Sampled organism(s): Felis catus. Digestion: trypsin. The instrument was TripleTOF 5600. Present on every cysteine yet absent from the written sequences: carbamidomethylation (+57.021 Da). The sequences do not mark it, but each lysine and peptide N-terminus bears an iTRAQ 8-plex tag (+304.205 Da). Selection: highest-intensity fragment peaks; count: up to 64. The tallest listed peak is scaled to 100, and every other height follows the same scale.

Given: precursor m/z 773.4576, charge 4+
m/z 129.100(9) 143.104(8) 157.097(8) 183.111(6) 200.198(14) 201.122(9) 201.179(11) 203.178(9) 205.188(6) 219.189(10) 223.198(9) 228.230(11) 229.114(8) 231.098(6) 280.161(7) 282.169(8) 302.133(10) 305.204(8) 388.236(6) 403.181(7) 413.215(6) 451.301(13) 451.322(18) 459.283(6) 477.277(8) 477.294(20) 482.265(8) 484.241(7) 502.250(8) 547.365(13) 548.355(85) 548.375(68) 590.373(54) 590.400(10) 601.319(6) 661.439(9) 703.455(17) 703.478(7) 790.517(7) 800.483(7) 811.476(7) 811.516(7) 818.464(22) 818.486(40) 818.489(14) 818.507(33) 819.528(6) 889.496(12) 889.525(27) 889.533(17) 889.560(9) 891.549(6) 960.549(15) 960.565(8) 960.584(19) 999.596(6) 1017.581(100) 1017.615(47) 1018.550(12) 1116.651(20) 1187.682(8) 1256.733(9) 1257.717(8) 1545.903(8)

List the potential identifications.
TALLDAAGVASLLTTAEVVVTEIPK 0.99

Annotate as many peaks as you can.
1017.581 -> b8; 548.375 -> y2; 590.373 -> b3; 477.294 -> b2; 1116.651 -> b9; 451.322 -> y1; 889.533 -> b6; 703.455 -> b4; 818.489 -> b5; 302.133 -> internal-TAE; 1256.733 -> b11-H2O; 960.565 -> b7; 1545.903 -> parent²⁺; 1187.682 -> b10; 800.483 -> b5-H2O; 403.181 -> internal-TTAE; 459.283 -> b2-H2O; 891.549 -> y5; 999.596 -> b8-H2O

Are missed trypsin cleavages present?
Missed sites: 0.

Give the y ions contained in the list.
y1, y2 and y5.

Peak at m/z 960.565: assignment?
What appears at m/z 960.565 is b7, namely the first 7 residues (TALLDAA), charge 1+.